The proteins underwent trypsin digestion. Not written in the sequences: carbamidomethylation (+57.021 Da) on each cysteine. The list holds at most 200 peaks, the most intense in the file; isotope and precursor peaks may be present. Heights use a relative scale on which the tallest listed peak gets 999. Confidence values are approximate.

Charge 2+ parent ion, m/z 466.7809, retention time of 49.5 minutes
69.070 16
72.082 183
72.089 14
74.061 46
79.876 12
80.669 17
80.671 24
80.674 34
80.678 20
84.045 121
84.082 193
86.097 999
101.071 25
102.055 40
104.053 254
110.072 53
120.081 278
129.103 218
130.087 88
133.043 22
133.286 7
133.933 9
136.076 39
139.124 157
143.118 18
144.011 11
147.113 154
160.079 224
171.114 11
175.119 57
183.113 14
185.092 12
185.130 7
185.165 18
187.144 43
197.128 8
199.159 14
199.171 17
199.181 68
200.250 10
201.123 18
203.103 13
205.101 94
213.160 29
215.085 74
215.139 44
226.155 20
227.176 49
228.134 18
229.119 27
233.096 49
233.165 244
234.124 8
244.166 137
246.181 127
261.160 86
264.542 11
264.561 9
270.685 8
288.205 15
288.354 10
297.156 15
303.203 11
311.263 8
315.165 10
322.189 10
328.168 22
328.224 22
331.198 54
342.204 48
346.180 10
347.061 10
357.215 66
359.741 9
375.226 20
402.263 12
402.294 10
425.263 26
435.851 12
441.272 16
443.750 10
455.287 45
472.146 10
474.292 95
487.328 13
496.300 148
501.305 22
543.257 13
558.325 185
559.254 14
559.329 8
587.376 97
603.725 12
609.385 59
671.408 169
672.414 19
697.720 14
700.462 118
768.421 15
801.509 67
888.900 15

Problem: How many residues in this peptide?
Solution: It contains 8 residues.

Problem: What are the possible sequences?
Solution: MTLLVEVK (0.90)

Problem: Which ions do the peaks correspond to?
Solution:
72.082	V immonium
74.061	T immonium
84.045	E-H2O immonium
84.082	K-NH3 immonium
86.097	L/I immonium
102.055	E immonium
104.053	M immonium
129.103	y1-H2O
130.087	y1-NH3
147.113	y1
185.165	int LV-CO
187.144	int TL-CO
197.128	int TL-H2O
199.181	int LL-CO
201.123	int VE-CO
205.101	a2
213.160	int LV
215.085	b2-H2O
215.139	int TL
227.176	int LL
229.119	int VE
233.096	b2
246.181	y2
328.168	b3-H2O
328.224	int TLL
342.204	int LVE
346.180	b3
357.215	y3-H2O
375.226	y3
441.272	int LVEV
455.287	int LLVE
474.292	y4
587.376	y5
700.462	y6
801.509	y7

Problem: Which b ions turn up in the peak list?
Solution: b2 and b3.

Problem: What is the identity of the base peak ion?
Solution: The annotation at m/z 86.097 is L/I immonium, which stands for the immonium ion of leucine or isoleucine.